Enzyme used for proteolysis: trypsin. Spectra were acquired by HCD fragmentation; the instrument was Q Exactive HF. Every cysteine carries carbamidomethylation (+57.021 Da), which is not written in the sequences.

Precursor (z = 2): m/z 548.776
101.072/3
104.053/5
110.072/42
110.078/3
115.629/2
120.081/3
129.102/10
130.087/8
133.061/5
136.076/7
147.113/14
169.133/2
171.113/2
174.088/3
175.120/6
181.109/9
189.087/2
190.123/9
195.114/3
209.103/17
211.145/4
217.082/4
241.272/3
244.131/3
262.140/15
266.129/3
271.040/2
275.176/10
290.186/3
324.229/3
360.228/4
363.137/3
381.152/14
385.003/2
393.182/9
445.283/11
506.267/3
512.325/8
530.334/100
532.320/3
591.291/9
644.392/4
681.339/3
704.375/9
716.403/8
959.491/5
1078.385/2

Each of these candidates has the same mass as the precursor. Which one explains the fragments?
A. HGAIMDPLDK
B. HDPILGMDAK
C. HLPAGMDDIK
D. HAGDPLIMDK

Candidate D: HAGDPLIMDK. Matched b and y fragment ions: 4 for A, 2 for B, 2 for C and 11 for D.

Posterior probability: 99%
Identified fragments:
m/z 104.053: Imm-M
m/z 110.072: Imm-H
m/z 129.102: y1-H2O
m/z 130.087: y1-NH3
m/z 147.113: y1
m/z 181.109: a2
m/z 209.103: b2
m/z 211.145: internal-PL
m/z 244.131: y2-H2O
m/z 262.140: y2
m/z 266.129: b3
m/z 324.229: internal-PLI
m/z 363.137: b4-H2O
m/z 381.152: b4
m/z 393.182: y3
m/z 506.267: y4
m/z 591.291: b6
m/z 704.375: b7
m/z 716.403: y6
m/z 959.491: y9